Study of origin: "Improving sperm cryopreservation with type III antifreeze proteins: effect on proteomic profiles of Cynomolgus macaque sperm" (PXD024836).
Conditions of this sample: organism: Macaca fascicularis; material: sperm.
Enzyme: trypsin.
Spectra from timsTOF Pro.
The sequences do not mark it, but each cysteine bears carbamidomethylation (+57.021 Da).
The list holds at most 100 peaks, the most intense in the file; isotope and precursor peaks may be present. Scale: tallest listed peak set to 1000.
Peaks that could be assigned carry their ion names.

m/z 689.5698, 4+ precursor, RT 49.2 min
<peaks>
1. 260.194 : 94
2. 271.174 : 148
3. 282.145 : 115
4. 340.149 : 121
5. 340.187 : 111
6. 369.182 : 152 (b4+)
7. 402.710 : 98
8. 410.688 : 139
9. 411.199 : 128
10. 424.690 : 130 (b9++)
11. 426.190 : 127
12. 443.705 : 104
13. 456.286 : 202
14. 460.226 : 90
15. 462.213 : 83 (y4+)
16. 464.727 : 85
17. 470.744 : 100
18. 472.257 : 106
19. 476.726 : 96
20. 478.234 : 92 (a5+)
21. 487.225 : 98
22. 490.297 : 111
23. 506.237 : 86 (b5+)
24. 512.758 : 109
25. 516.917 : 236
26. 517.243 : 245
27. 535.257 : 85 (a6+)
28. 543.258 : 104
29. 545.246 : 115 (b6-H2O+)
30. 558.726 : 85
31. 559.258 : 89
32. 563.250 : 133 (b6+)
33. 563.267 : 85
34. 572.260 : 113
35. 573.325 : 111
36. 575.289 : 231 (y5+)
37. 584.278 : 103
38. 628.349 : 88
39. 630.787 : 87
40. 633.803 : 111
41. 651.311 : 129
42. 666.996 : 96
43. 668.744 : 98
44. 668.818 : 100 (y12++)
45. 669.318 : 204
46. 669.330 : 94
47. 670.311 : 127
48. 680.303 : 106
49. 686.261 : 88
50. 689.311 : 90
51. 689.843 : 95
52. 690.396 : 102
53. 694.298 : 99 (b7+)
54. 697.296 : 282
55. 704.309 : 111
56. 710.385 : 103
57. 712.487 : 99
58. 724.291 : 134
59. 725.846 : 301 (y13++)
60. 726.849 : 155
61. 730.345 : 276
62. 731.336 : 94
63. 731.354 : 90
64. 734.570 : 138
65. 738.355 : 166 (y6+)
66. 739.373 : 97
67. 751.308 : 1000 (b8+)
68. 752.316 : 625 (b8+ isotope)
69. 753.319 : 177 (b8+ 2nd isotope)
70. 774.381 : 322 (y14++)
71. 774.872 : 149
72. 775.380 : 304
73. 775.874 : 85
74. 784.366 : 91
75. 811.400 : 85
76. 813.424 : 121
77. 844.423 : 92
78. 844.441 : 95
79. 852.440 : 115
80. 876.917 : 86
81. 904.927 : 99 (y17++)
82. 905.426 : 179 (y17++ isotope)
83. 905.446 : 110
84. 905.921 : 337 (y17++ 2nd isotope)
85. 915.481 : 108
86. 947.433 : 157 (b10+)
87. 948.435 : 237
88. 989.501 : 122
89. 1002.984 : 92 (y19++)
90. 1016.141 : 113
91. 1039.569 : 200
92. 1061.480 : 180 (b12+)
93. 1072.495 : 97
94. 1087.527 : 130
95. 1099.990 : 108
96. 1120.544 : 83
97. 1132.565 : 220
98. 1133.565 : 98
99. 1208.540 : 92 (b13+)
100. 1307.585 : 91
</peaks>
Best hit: N[+0.9840]GPVHGMGPVGGFPNAGGHYIYLEADK [0.95]
Modified residues: deamidation on N1
Calculated mass: 2754.2860 Da
Mass error: -13.0 ppm
Backbone bonds with an ion: 14 of 26
Measured neutral mass: 2754.250 Da
Order not shown by the fragments: N1-V4, A16-I21, E24-K27